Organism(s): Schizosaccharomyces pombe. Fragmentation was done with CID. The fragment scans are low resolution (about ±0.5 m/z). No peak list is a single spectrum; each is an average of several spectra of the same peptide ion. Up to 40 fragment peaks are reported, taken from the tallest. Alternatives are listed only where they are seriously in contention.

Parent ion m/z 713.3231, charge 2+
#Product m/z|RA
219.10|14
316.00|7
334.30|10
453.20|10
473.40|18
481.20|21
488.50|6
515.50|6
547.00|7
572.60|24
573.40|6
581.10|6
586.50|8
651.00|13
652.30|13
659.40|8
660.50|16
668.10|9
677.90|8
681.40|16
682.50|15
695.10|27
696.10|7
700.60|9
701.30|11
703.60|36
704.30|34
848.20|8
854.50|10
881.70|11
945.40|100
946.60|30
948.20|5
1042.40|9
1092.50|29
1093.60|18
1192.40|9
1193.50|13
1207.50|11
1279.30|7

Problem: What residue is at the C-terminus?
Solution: That is lysine (K).

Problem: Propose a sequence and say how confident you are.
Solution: {"M(+15.99)ADFPM(+15.99)EPQLSK": "secure, 99%"}

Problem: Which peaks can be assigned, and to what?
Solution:
m/z 219.10: b2
m/z 316.00: b3-H2O
m/z 334.30: b3
m/z 453.20: a4
m/z 473.40: y8²⁺
m/z 481.20: b4
m/z 547.00: y9²⁺
m/z 572.60: y5
m/z 573.40: y5+i
m/z 701.30: y6
m/z 704.30: prec-H2O²⁺
m/z 848.20: y7
m/z 854.50: b7
m/z 945.40: y8
m/z 946.60: y8+i
m/z 1092.50: y9
m/z 1093.60: y9+i
m/z 1192.40: b10
m/z 1207.50: y10

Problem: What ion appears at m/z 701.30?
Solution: For m/z 701.30, the assignment is y6: the last 6 residues (EPQLSK), charge 1+.